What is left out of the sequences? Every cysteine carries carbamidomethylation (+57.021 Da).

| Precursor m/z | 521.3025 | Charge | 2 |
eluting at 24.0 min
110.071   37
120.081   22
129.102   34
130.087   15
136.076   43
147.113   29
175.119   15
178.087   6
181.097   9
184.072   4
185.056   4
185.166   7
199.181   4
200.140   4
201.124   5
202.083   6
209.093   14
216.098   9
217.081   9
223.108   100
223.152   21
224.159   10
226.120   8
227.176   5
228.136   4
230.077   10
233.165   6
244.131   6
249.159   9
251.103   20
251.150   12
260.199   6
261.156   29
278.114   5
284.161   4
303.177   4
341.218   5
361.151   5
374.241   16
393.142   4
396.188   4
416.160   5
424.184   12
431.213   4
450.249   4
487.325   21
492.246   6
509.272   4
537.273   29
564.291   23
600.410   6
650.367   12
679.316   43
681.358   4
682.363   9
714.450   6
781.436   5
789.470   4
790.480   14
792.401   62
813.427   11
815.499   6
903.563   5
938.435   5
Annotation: y1 = 147.11; y2 = 261.16; y3 = 374.24; y4 = 487.33; y5 = 600.41; y6 = 714.45; y7 = 815.50; y1-H2O = 129.10; y1-NH3 = 130.09; y2-NH3 = 244.13; b2-H2O = 209.09; b4-H2O = 424.18; b5-H2O = 537.27; internal NIL = 341.22
What it could be:
1. EPTNILINK [secure]
Modifications: none
Formula: C46H80N12O15
Monoisotopic mass: 1040.5866 Da
Intensity explained: 26%
Bonds covered: 7 of 8
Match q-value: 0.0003
Measured neutral mass: 1040.590 Da
Stretches of unproven order: E1-P2

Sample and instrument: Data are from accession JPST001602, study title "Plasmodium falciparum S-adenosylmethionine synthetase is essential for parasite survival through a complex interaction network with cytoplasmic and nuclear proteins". Biotin labelling (50 µM); streptavidin bead enrichment; SP3 tryptic digestion; nanoLC on HSS-T3 C18 with a 40-min gradient; Orbitrap Exploris 480 positive-mode DDA Top10; label-free quantification in MaxQuant; three technical replicates. Protein digestion was performed with trypsin. Peptide fragmentation: HCD.